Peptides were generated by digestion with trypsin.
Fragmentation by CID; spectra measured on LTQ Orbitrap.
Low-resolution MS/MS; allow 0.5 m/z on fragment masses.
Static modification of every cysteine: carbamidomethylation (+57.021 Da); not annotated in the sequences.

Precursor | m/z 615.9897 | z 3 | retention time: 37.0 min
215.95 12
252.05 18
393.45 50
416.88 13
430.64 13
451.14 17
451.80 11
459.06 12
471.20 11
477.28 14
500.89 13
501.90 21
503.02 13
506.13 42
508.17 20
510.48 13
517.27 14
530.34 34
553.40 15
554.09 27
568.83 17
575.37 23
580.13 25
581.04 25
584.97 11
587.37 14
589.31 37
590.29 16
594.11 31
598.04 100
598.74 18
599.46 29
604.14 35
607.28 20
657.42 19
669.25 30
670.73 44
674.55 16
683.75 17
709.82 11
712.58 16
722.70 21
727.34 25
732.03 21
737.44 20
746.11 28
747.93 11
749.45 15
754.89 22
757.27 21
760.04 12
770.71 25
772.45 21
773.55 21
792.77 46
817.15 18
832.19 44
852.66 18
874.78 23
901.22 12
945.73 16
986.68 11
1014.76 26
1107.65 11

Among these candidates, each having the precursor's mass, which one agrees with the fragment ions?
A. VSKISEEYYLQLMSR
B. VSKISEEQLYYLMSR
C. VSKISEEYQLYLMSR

Answer: B, VSKISEEQLYYLMSR. Counting the matched b and y ions gives 8 for A, 16 for B and 9 for C.

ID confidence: secure, 99%
Fragment assignments: 393.45 -> y3 | 792.77 -> b13++ | 670.73 -> b11++ | 832.19 -> y6 | 506.13 -> y4 | 589.31 -> b10++ | 669.25 -> y5 | 1014.76 -> b9 | 727.34 -> b12++ | 773.55 -> b7 | 508.17 -> b9++ | 451.14 -> b8++ | 416.88 -> y6++ | 709.82 -> y11++